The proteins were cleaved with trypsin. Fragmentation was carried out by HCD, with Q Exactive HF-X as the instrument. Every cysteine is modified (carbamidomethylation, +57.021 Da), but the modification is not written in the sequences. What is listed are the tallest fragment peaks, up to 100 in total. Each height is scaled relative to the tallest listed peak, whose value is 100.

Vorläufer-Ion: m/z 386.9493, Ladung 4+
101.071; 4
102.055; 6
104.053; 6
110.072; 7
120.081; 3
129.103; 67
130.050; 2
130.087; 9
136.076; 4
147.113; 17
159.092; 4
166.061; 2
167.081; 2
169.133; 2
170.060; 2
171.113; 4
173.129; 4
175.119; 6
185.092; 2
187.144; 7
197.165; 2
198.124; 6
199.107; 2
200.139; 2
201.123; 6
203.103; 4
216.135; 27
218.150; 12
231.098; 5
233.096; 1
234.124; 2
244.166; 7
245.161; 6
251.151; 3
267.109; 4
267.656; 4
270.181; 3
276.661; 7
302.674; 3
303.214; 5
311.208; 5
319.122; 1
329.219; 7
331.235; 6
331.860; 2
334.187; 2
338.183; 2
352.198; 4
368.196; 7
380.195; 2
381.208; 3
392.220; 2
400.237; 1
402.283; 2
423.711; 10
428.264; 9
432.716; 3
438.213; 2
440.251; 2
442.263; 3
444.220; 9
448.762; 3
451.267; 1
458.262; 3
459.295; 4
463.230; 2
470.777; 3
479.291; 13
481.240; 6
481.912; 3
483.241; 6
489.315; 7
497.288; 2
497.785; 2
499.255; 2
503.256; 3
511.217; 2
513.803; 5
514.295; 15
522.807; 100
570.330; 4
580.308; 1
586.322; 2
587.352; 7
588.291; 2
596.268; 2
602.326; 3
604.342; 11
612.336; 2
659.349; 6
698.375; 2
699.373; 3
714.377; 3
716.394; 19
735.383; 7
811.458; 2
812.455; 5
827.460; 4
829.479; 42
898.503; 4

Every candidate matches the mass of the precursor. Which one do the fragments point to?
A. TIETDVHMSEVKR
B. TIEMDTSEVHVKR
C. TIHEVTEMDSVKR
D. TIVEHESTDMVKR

Candidate C, TIHEVTEMDSVKR. Matched b and y ions stand at 5 for A, 5 for B, 16 for C and 7 for D.

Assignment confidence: confident, 99%
Interpreted peaks: 102.055 imm(E), 104.053 imm(M), 110.072 imm(H), 175.119 y(1), 187.144 a(2), 245.161 y(4)++, 302.674 y(5)++, 303.214 y(2), 334.187 b(3)-H2O, 352.198 b(3), 368.196 y(6)++, 402.283 y(3), 423.711 y(7)-H2O++, 432.716 y(7)++, 444.220 y(11)+++, 463.230 b(4)-H2O, 481.240 b(4), 481.912 y(12)+++, 483.241 y(8)++, 489.315 y(4), 580.308 b(5), 588.291 y(10)-H2O++, 604.342 y(5), 735.383 y(6)
Another precursor seems to contribute: ISKLEQQLAK/3 at m/z 386.57, with 147.113 y(1), 201.123 b(2), 218.150 y(2), 329.219 b(3), 331.235 y(3), 459.295 y(4), 587.352 y(5), 716.394 y(6), 827.460 b(7), 829.479 y(7)